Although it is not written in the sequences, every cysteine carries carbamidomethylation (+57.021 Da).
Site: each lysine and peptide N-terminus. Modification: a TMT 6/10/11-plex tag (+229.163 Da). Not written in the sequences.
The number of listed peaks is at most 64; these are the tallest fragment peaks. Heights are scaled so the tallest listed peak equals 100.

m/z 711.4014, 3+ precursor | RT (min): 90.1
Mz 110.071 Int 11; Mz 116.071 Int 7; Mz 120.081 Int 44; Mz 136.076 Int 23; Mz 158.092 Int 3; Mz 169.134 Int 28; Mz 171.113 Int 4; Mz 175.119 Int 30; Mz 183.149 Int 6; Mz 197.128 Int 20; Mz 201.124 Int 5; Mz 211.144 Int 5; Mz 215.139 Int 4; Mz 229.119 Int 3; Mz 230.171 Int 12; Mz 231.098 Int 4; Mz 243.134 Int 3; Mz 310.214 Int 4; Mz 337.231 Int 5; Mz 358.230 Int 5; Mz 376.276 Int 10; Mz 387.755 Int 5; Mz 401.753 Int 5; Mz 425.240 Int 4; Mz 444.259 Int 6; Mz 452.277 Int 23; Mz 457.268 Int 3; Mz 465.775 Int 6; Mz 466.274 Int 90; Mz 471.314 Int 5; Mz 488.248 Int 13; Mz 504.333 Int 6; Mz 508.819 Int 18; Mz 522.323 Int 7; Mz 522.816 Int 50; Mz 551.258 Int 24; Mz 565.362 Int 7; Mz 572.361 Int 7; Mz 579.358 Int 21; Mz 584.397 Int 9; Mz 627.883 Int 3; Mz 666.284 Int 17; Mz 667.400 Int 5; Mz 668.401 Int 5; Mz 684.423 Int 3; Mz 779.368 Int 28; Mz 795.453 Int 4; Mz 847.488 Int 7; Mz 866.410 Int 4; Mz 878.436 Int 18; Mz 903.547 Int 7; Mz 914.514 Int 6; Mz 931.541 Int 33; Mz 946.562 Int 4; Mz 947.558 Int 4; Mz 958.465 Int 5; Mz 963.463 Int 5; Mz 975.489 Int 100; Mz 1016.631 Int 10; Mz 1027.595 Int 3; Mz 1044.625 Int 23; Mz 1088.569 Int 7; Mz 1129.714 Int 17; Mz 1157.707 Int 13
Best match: RTTITELLPVIDNFDR (0.99)
Modifications: only the fixed ones
Molecular formula: C92[13C]4H159N24[15N]O29
Backbone bonds with an ion: 9 of 15
Observed mass: 2131.182 Da
Residues the ladder does not order: R1-T5, N13-D15
Peak identities:
  120.081 immonium F
  158.092 y1-NH3
  169.134 internal PV-CO
  175.119 y1
  183.149 internal LP-CO
  197.128 internal PV
  201.124 internal ID-CO
  211.144 internal LP
  215.139 internal TI
  229.119 internal ID
  230.171 tag ion
  231.098 internal TE
  243.134 internal EL
  310.214 internal LPV
  401.753 b5++
  425.240 internal PVID
  457.268 b6-H2O++
  466.274 b6++
  488.248 y8++
  522.816 b7++
  551.258 y4
  579.358 b8++
  627.883 b9++
  666.284 y5
  684.423 b4-NH3
  779.368 y6
  878.436 y7
  903.547 a6
  914.514 b6-NH3
  931.541 b6
  958.465 y8-NH3
  975.489 y8
  1016.631 a7
  1027.595 b7-NH3
  1044.625 b7
  1088.569 y9
  1129.714 a8
  1157.707 b8

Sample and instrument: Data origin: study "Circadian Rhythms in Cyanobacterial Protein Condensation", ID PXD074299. Sample source (organism): Synechococcus elongatus PCC 7942 = FACHB-805. Experimental condition: strain: PCC 7942; time: dawn; extract: insoluble pellet fraction. Proteins were digested with trypsin. For these measurements the instrument was Orbitrap Fusion Lumos and fragmentation was done by HCD.